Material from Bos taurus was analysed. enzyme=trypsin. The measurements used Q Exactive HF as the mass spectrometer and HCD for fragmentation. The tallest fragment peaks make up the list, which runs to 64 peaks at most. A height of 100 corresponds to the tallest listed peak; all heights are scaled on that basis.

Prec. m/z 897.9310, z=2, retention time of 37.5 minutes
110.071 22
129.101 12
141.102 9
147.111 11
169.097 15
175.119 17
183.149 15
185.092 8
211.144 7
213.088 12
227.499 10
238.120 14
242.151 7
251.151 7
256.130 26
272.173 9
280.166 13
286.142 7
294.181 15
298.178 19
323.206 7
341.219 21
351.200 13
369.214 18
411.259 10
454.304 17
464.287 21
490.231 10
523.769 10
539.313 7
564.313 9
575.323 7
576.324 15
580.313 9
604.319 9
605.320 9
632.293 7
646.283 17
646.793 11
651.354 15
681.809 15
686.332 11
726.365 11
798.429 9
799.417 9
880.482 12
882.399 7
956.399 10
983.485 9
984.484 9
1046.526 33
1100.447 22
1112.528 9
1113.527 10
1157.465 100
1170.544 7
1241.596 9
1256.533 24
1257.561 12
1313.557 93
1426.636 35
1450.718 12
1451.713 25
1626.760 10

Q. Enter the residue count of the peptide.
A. Its length is 19 residues.

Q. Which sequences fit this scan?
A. {"APSLLGVGGSGNMSMSSSR": 0.99}

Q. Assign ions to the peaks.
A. 141.102 = a2 | 169.097 = b2 | 175.119 = y1 | 185.092 = PS internal | 238.120 = b3-H2O | 256.130 = b3 | 280.166 = PSL-H2O internal | 298.178 = PSL internal | 341.219 = a4 | 351.200 = b4-H2O | 369.214 = b4 | 411.259 = PSLL internal | 464.287 = b5-H2O | 539.313 = b6 | 956.399 = y9 | 1100.447 = y11 | 1157.465 = y12 | 1256.533 = y13 | 1313.557 = y14 | 1426.636 = y15 | 1626.760 = y17

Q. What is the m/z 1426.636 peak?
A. Peak m/z 1426.636 -> y15: the last 15 residues (LGVGGSGNMSMSSSR), charge 1+.

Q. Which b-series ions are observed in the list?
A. b2, b3, b4 and b6.

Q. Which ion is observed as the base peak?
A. The peak at m/z 1157.465 is y12: the last 12 residues (GGSGNMSMSSSR), charge 1+.

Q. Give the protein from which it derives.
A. IF rod domain-containing protein (KRT42, A0A3Q1LSG0), residues 41 to 59.